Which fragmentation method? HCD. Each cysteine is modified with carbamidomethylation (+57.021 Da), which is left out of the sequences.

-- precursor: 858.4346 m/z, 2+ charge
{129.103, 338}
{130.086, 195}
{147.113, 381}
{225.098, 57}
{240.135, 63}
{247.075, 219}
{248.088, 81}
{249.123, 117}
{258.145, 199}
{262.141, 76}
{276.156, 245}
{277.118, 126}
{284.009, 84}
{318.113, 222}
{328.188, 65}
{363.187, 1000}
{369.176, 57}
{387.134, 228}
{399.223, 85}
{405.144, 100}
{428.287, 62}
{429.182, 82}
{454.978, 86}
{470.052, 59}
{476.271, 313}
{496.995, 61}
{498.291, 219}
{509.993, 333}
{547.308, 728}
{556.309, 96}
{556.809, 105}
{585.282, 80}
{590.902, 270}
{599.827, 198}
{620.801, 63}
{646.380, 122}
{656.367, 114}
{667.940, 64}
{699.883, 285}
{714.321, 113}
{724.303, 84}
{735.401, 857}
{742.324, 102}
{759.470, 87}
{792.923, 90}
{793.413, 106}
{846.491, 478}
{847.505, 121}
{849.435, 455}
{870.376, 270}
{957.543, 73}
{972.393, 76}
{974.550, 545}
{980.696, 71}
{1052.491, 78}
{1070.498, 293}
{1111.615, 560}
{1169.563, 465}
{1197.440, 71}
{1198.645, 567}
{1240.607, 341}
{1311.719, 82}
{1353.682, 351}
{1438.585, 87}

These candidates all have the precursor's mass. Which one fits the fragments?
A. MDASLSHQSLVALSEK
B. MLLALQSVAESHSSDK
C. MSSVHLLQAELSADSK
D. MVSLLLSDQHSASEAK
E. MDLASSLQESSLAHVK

Option A. Matched b and y ions stand at 29 for A, 3 for B, 2 for C, 2 for D and 8 for E.

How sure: high
Ions assigned:
147.113 y1+
276.156 y2+
363.187 y3+
476.271 y4+
547.308 y5+
646.380 y6+
759.470 y7+
846.491 y8+
974.550 y9+
1111.615 y10+
556.309 y10++
1198.645 y11+
599.827 y11++
1311.719 y12+
656.367 y12++
699.883 y13++
735.401 y14++
792.923 y15++
247.075 b2+
318.113 b3+
405.144 b4+
742.324 b7+
870.376 b8+
1070.498 b10+
1169.563 b11+
585.282 b11++
1240.607 b12+
620.801 b12++
1353.682 b13+
129.103 y1-H2O+
130.086 y1-NH3+
258.145 y2-H2O+
387.134 b4-H2O+
724.303 b7-H2O+
1052.491 b10-H2O+
714.321 a7+
849.435 parent-H2O++
225.098 internal-SH
556.809 y10++ M+1